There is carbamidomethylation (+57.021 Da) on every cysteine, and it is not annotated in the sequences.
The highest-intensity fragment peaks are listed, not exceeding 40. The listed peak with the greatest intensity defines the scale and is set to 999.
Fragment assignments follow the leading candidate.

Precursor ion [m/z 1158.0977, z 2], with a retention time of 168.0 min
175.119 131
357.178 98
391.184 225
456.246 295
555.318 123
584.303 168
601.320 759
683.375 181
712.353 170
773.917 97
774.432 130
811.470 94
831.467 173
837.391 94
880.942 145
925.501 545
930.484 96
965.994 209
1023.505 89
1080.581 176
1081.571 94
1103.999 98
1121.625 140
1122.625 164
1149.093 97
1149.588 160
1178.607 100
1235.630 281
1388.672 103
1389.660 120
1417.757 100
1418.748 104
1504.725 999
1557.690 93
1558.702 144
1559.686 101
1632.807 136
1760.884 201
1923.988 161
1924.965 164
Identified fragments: 175.119: y1, 837.391: y8, 1235.630: y11, 1504.725: y14, 1632.807: y15, 1760.884: y17, 880.942: y17++, 930.484: y18++, 965.994: y19++, 1023.505: y20++, 456.246: b5, 555.318: b6, 683.375: b8, 811.470: b9, 1080.581: b12, 1389.660: y13-H2O, 1149.093: p-H2O++, 1149.588: p-NH3++, 357.178: AVDA internal
Top hit: VAVDAVGAKPGDWVICVSSSAAR (highly likely, 90%)
PTMs: only the fixed ones; Theoretical neutral mass: 2314.1740 Da; Bond coverage: 9 of 22; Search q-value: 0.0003; Precursor neutral mass: 2314.181 Da

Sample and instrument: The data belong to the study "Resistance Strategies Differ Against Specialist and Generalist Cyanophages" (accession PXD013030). Sample details: organism: Synechococcus; treatment: cyanophage infection. Protease: trypsin. Spectra were acquired by HCD fragmentation; the instrument was Q Exactive.